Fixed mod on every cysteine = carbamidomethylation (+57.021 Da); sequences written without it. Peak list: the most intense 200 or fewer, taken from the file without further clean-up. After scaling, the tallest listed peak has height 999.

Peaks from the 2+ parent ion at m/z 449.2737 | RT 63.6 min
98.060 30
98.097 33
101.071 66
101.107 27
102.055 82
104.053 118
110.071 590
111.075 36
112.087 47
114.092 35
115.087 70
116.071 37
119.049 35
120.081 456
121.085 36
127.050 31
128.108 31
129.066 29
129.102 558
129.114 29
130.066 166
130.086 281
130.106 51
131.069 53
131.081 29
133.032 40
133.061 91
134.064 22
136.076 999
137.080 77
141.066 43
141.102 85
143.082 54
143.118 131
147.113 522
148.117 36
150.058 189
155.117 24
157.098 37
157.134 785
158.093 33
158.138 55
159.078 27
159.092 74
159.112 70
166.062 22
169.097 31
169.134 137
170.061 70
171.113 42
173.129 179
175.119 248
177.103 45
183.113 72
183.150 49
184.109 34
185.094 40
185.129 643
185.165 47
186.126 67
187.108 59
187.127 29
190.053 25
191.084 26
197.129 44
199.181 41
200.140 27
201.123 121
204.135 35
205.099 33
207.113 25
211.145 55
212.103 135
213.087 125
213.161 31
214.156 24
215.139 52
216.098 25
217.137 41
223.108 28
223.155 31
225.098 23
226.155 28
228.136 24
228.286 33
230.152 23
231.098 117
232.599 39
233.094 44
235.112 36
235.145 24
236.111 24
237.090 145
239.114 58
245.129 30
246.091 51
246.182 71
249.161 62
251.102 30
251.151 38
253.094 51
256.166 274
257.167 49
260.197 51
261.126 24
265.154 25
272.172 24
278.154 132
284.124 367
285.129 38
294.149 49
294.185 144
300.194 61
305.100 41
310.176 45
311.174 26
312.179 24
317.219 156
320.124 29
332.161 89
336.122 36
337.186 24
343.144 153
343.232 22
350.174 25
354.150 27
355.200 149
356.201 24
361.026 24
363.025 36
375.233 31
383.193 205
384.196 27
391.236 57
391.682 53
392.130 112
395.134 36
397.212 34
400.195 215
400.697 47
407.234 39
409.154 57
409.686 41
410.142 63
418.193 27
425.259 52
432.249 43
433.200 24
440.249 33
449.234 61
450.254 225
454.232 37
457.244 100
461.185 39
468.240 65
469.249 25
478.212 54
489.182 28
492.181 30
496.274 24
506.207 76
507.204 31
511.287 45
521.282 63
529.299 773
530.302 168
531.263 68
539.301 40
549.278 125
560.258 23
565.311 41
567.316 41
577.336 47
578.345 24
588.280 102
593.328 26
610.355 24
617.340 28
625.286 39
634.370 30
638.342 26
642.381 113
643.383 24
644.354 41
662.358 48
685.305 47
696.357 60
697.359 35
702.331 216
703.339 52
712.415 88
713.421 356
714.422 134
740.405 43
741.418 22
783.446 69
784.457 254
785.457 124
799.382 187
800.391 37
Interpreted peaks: 147.11 -> y1 +K; 246.18 -> y2 +V; 317.22 -> y3 +A; 432.25 -> y4 +D; 529.30 -> y5 +P; 265.15 -> y5++; 642.38 -> y6 +L; 713.42 -> y7 +A; 784.46 -> y8 +A; 185.13 -> b2 +LA; 256.17 -> b3 +A; 129.10 -> y1-H2O; 130.09 -> y1-NH3; 300.19 -> y3-NH3; 511.29 -> y5-H2O; 157.13 -> a2; 284.12 -> internal PDA; 383.19 -> internal PDAV; 397.21 -> internal ALPD; 101.11 -> Imm-K; 148.12 -> y1 iso1; 158.14 -> a2 iso1; 257.17 -> b3 iso1; 285.13 -> internal PDA iso1; 384.20 -> internal PDAV iso1; 530.30 -> y5 iso1; 643.38 -> y6 iso1; 714.42 -> y7 iso1; 785.46 -> y8 iso1
Match: LAALPDAVK [0.99]
Cleavages seen: 8 of 8 | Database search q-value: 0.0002 | Residues whose order the peaks leave open: none

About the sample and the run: The sample under study is from Bombyx mori. Recorded for this sample: material: whole animal; time: egg, freshly laid (white); stage: egg. Enzyme used for proteolysis: trypsin. Spectra from Orbitrap Exploris 480, fragmentation method HCD.